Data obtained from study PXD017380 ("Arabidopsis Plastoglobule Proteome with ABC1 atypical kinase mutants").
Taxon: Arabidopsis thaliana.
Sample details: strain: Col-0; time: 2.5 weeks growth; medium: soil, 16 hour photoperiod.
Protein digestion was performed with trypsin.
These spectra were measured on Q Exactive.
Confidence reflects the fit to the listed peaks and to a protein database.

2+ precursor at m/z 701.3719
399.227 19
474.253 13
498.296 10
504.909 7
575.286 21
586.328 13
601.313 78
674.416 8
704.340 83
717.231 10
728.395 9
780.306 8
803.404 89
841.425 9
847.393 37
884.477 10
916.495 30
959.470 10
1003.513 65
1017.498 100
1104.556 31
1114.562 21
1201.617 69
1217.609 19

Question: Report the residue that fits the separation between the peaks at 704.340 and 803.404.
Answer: Difference 99.064, in line with valine (V) (residue mass 99.068).

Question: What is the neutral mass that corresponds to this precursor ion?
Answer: 1400.729 Da; that is (m/z − 1.00728) times 2.

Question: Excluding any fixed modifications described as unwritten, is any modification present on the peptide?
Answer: Negative.

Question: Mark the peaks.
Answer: y7 = 803.404, y6 = 704.340, y11²⁺ = 601.313, y11 = 1201.617, y9 = 1003.513, y10 = 1104.556, y8 = 916.495, y5 = 575.286, b4 = 399.227, internal PTSLV = 498.296

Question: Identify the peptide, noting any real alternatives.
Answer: SLPTSLVETGQNR - 99%